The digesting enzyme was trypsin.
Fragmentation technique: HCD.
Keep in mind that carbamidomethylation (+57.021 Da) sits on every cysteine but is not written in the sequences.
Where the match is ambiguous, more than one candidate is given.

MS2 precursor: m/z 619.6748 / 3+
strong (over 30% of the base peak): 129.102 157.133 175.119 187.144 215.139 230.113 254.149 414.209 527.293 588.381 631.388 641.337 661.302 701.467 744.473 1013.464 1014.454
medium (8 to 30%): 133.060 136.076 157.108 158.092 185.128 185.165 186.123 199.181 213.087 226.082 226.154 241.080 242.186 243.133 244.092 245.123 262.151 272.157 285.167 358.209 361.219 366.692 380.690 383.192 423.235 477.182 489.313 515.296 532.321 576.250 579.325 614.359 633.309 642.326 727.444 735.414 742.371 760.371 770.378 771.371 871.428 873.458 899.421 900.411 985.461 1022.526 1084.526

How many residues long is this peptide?
A total of 17 residues.

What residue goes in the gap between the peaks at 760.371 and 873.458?
Gap of 113.087 observed, consistent with residue mass 113.084 for leucine or isoleucine (L/I).

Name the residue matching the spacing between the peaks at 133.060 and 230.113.
The gap is 97.053, which matches proline (P), residue mass 97.053.

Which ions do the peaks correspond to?
230.11 is y2; 157.13 is a2; 661.30 is b6; 254.15 is b3-H2O; 760.37 is b7; 358.21 is y3; 633.31 is a6; 477.18 is int(SDHH); 742.37 is b7-H2O; 213.09 is y2-NH3; 185.13 is b2; 873.46 is b8; 380.69 is b7++; 272.16 is b3; 133.06 is y1

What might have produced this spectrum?
ALSDHHVILEGTLLKPN (strong) / ALSDHHVLLEGTLLKPN (very weak)
Mass alone cannot separate the I and L versions.